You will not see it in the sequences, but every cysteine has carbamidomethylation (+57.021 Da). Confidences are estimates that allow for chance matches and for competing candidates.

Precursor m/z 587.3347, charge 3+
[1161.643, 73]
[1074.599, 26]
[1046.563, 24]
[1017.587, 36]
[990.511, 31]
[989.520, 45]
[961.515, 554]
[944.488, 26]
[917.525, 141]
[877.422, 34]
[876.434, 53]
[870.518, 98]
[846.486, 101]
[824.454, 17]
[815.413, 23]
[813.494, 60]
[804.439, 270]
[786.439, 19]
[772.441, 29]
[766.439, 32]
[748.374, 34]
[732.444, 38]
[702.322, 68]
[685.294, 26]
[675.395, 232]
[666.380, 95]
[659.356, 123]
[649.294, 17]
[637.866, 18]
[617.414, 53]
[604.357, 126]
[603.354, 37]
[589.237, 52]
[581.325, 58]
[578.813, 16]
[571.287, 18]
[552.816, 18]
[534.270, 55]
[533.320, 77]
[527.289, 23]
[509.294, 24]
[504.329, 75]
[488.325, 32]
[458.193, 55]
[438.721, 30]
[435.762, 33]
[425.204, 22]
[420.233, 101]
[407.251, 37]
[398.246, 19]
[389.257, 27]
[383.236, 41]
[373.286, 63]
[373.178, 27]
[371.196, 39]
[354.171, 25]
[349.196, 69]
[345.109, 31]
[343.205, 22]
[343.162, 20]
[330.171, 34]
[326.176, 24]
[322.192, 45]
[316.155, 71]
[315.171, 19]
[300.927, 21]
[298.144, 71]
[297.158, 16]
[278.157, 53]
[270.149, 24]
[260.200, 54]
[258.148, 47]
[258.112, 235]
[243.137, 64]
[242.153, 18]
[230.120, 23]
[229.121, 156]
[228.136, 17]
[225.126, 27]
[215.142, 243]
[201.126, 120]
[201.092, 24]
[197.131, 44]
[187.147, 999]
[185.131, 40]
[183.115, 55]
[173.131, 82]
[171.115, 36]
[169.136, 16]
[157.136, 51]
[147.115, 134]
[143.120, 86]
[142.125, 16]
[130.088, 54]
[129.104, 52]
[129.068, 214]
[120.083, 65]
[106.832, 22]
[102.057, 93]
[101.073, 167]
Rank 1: LDSIGIGSFGPIDVNKK
Match confidence: almost certain, 99%
Close rivals: none found
Modifications: none
Intensity explained: 19%
Backbone bonds with an ion: 13 of 16
Protein: Fructokinase (RAK27_00030, A0AAW9K0W6)
Protein's organism: Carnobacterium maltaromaticum
Matched peaks: Imm-F = 120.083 | y1-H2O = 129.104 | y1-NH3 = 130.088 | y1 = 147.115 | a2 = 201.126 | b2 = 229.121 | b3-H2O = 298.144 | b3 = 316.155 | y3 = 389.257 | y7-H2O++ = 398.246 | y7++ = 407.251 | y8++ = 435.762 | y4 = 488.325 | y9++ = 509.294 | y10++ = 552.816 | y11++ = 581.325 | y5 = 603.354 | y12++ = 637.866 | y13++ = 666.380 | y15++ = 766.439 | y7 = 813.494 | y8 = 870.518 | y9 = 1017.587 | y11 = 1161.643
Likely also present: GAELEAAIAAMK/2 at m/z 587.82, with b2 = 129.068 | b3 = 258.112 | y2 = 278.157 | y3 = 349.196 | b4 = 371.196 | y4 = 420.233 | y5 = 533.320 | y6 = 604.357 | y7 = 675.395 | y8 = 804.439 | y9 = 917.525 | y10 = 1046.563

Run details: Recorded for this sample: material: bacterial cells; medium: meat simulation medium; time: exponential growth phase. The protease used was trypsin. MS instrument: Q Exactive HF-X | fragmentation: HCD.